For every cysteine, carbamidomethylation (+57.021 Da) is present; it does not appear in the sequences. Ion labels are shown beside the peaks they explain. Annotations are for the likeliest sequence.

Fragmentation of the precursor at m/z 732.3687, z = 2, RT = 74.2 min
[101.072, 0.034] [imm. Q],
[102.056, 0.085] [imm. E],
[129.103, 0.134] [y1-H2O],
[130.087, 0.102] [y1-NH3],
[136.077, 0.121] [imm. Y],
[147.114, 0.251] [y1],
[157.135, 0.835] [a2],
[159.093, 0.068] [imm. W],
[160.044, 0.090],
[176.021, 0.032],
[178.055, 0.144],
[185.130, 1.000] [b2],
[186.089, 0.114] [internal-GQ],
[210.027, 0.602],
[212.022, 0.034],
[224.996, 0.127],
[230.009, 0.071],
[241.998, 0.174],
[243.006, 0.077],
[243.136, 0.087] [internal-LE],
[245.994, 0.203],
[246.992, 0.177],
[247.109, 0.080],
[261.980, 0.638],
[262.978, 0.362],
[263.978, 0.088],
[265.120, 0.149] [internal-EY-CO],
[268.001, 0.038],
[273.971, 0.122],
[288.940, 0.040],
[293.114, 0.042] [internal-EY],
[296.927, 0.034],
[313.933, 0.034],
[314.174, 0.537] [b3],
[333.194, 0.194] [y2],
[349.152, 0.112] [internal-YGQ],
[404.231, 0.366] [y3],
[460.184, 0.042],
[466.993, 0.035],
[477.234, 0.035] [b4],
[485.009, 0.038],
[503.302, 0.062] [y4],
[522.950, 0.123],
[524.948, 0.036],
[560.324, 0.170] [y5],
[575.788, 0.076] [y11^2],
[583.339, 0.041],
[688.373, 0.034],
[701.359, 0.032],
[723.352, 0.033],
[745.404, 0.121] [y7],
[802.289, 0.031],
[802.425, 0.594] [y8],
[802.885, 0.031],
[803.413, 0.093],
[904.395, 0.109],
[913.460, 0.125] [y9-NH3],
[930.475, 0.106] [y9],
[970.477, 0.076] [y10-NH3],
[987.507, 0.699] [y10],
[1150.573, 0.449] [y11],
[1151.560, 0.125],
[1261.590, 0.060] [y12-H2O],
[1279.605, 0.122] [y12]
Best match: ALEYGQGGQGVAWK, 0.99
Calculated mass: 1462.7205 Da
Mass error: +1.6 ppm
Cleavages seen: 11 of 13
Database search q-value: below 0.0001
Measured neutral mass: 1462.723 Da
Residues whose order the peaks leave open: A1-L2, G8-Q9

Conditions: The enzyme used for digestion was trypsin. Analysis was carried out on Q Exactive.